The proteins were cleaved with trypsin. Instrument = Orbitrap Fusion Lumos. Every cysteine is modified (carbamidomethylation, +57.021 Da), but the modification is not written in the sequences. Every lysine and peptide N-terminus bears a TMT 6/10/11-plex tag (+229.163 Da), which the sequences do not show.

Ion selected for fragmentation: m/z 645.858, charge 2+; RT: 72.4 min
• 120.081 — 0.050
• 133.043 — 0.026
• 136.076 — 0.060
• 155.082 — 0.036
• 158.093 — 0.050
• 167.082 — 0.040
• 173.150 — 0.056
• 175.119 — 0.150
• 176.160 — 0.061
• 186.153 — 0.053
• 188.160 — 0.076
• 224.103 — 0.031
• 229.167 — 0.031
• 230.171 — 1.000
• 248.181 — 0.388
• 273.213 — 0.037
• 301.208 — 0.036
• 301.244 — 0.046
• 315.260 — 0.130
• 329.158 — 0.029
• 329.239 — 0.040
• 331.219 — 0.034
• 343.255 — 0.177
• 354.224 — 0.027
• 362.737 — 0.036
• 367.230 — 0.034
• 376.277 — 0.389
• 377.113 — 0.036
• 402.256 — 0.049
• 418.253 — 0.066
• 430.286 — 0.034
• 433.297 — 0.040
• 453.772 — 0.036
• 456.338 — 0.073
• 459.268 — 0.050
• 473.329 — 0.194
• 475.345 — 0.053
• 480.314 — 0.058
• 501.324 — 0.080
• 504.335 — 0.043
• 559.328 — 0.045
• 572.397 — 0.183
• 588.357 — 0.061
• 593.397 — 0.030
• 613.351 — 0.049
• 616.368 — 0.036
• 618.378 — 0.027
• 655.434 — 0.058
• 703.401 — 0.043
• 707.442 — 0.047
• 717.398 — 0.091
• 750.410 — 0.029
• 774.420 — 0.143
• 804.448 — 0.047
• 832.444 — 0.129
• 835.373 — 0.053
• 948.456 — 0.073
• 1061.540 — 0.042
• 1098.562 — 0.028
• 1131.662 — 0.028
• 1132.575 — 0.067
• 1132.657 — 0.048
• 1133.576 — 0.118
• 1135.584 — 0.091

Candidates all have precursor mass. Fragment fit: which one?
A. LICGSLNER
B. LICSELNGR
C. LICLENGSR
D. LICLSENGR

The peptide is LICSELNGR (B). In terms of matched b and y ions, the counts are 6 for A, 9 for B, 6 for C and 6 for D.

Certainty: near certain, 99%
Labelled peaks: 133.043: Imm-C(cam) | 158.093: y1-NH3 | 175.119: y1 | 230.171: tag ion | 315.260: a1 | 329.158: y3-NH3 | 343.255: b1 | 456.338: b2 | 459.268: y4 | 616.368: b3 | 703.401: b4 | 804.448: a5 | 832.444: b5 | 835.373: y7 | 948.456: y8